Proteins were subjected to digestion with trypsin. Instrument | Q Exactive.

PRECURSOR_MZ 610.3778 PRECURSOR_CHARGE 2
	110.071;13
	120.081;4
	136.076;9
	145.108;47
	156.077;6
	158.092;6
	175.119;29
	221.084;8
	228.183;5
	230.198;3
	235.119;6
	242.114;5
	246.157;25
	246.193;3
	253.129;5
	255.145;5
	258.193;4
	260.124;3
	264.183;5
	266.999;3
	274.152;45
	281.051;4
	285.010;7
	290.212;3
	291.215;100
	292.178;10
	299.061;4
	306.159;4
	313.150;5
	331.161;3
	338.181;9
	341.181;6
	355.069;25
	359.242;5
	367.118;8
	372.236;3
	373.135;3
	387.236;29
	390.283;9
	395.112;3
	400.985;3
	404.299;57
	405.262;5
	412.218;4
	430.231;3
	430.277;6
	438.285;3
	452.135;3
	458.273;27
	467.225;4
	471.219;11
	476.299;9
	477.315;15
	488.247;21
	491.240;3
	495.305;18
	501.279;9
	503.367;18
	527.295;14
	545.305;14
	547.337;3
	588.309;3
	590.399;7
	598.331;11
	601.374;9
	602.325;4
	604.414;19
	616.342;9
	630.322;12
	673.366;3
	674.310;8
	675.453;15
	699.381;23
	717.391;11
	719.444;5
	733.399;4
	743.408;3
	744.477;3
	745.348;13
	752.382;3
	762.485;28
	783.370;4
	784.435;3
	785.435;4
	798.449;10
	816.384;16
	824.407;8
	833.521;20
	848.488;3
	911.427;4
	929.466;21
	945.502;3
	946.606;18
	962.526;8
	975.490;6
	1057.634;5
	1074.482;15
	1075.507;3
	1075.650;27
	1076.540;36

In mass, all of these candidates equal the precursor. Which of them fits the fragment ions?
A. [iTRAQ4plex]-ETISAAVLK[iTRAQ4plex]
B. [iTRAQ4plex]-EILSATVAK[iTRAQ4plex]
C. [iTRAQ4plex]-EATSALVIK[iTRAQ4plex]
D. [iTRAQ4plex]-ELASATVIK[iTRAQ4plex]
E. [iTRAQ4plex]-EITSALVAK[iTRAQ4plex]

Pick D, [iTRAQ4plex]-ELASATVIK[iTRAQ4plex]. b and y ions matched: 6 for A, 5 for B, 7 for C, 14 for D and 5 for E.

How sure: secure
Fragment assignments: 291.215 = y(1), 404.299 = y(2), 503.367 = y(3), 604.414 = y(4), 675.453 = y(5), 762.485 = y(6), 833.521 = y(7), 946.606 = y(8), 274.152 = b(1), 387.236 = b(2), 458.273 = b(3), 545.305 = b(4), 616.342 = b(5), 717.391 = b(6), 744.477 = y(6)-18, 527.295 = b(4)-18, 598.331 = b(5)-18, 699.381 = b(6)-18, 798.449 = b(7)-18, 246.157 = a(1), 359.242 = a(2), 430.277 = a(3), 601.374 = precursor-18^2+, 242.114 = internal-SAT-18, 260.124 = internal-SAT, 331.161 = internal-ASAT, 145.108 = whole tag